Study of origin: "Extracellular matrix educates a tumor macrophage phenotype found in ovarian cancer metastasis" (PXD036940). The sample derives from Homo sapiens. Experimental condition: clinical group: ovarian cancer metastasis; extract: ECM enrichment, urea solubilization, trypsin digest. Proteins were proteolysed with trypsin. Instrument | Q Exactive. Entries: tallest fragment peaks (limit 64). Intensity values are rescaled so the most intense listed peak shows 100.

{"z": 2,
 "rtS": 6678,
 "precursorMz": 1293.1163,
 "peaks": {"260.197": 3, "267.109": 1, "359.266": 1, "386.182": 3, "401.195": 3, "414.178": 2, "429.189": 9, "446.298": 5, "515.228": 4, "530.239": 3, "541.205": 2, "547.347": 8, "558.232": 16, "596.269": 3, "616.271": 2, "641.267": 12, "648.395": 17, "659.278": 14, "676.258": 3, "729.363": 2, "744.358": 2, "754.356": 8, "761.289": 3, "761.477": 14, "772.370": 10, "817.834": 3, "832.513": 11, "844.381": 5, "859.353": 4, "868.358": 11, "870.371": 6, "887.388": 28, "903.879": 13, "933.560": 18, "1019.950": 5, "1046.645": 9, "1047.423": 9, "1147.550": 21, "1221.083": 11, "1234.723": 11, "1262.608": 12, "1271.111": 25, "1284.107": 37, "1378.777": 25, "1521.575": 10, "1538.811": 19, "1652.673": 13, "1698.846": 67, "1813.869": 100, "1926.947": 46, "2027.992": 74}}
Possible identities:
1) [Carbamyl]-TFHETLDC[Carbamidomethyl]C[Carbamidomethyl]GSSTLTALTTSVLK	strong
Chemical formula: C108H177N29O40S2
Theoretical neutral mass: 2584.2149 Da
Error: +1.2 ppm
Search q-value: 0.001
Taxon: Homo sapiens
Precursor neutral mass: 2584.218 Da
Order taken from the database: G10-S11, S12-T13, L22-K23
Fragment ions: y2 260.197, HE internal 267.109, y3 359.266, a3 401.195, FHE internal 414.178, b3 429.189, y4 446.298, FHET internal 515.228, a4 530.239, y5 547.347, b4 558.232, b5-H2O 641.267, y6 648.395, b5 659.278, b11^2+ 676.258, a6 744.358, b6-H2O 754.356, b13-H2O^2+ 761.289, y7 761.477, b6 772.370, b14-H2O^2+ 817.834, y8 832.513, b15-H2O^2+ 868.358, b7 887.388, b16-H2O^2+ 903.879, y9 933.560, b18^2+ 1019.950, y10 1046.645, b8 1047.423, y21^2+ 1147.550, y22^2+ 1221.083, y12 1234.723, parent-H2O^2+ 1284.107, y14 1378.777, b13-H2O 1521.575, y15 1538.811, b14 1652.673, y16 1698.846, y17 1813.869, y18 1926.947, y19 2027.992